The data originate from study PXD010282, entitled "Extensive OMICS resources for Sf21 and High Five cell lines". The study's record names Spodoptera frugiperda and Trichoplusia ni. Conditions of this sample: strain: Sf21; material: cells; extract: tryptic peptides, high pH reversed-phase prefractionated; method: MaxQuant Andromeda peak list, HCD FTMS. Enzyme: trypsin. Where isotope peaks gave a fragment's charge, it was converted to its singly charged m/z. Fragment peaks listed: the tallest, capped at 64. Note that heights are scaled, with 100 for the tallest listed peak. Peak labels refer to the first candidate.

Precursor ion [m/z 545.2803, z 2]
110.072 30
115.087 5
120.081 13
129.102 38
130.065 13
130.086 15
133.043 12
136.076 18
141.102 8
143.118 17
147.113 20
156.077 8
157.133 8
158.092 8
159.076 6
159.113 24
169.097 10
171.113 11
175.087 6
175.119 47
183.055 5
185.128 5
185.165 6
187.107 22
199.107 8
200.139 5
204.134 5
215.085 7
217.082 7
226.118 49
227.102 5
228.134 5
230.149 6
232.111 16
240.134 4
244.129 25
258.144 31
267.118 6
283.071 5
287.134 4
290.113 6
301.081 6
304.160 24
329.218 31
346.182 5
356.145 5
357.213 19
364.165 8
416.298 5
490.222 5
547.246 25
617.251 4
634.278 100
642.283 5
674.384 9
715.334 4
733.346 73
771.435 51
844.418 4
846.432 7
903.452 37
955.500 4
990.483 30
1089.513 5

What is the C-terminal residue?
Arginine, written R.

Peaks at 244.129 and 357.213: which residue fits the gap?
Observed 113.084, residue mass 113.084, matched to leucine or isoleucine (L/I).

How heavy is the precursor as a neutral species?
Taking the proton mass 1.00728 off the m/z and then multiplying by 2 gives 1088.546 Da.

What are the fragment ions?
175.119  y1
304.160  y2
490.222  y4
547.246  y5
634.278  y6
733.346  y7
846.432  y8
903.452  y9
990.483  y10
187.107  b2
244.129  b3
357.213  b4
158.092  y1-NH3
287.134  y2-NH3
617.251  y6-NH3
715.334  y7-H2O
169.097  b2-H2O
226.118  b3-H2O
159.113  a2
329.218  a4
143.118  int GL-CO
171.113  int GL
240.134  int SGL-H2O
258.144  int SGL

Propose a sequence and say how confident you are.
VSGLVSGGEER
Probability: 99%

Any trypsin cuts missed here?
Missed sites: 0.

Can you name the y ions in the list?
y1, y2, y4, y5, y6, y7, y8, y9 and y10.